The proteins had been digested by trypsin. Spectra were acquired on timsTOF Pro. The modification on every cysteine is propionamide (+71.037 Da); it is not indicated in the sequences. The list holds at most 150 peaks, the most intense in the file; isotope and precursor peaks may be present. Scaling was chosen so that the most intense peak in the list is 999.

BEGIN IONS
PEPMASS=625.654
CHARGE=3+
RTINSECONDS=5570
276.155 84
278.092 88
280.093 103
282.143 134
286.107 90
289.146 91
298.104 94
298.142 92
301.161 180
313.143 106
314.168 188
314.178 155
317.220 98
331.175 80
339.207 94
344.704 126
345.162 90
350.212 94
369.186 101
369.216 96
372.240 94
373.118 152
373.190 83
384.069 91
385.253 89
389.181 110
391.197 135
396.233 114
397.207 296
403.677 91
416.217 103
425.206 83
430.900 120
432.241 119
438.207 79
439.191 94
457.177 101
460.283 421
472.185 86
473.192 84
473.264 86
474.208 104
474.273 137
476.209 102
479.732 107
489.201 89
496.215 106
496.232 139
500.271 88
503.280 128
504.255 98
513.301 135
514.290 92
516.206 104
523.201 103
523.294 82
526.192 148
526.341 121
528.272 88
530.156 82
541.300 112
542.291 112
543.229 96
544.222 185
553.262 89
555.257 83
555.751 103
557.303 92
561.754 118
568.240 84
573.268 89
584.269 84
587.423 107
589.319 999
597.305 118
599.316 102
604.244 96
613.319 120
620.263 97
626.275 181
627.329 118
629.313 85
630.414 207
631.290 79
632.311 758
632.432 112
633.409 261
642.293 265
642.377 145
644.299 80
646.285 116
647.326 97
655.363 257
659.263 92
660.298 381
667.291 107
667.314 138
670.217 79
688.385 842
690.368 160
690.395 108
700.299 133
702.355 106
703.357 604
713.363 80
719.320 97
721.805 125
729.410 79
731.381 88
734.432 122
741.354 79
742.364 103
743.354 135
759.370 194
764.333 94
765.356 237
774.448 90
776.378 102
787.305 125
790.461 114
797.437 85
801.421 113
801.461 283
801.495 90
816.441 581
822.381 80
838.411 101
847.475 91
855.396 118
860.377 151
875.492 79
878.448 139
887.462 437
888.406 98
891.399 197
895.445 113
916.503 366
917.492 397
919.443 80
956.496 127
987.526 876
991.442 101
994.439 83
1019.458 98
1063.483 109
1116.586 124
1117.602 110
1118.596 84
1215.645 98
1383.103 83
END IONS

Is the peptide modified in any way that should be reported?
No, there is none to report.

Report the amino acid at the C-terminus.
Lysine [K].

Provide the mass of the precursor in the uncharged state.
M = (m/z − 1.00728) × 3 = 1873.940 Da.

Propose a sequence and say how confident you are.
* GLCESVVEADLVEALEK: confident, 99%

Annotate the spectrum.
y2 (276.155), EAL internal (314.168), y6++ (344.704), b3 (345.162), y4 (460.283), b4 (474.208), b5-H2O (543.229), y5 (589.319), y11-H2O++ (599.316), a6 (632.311), b6-H2O (642.293), b6 (660.298), y6 (688.385), b7-H2O (741.354), b7 (759.370), y7 (801.461), b8 (888.406), y8 (916.503), y9 (987.526), y10 (1116.586), y11 (1215.645)

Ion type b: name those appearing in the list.
b3, b4, b6, b7 and b8.

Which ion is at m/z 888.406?
m/z 888.406 is assigned as b8, that is, the first 8 residues (GLCESVVE), charge 1+.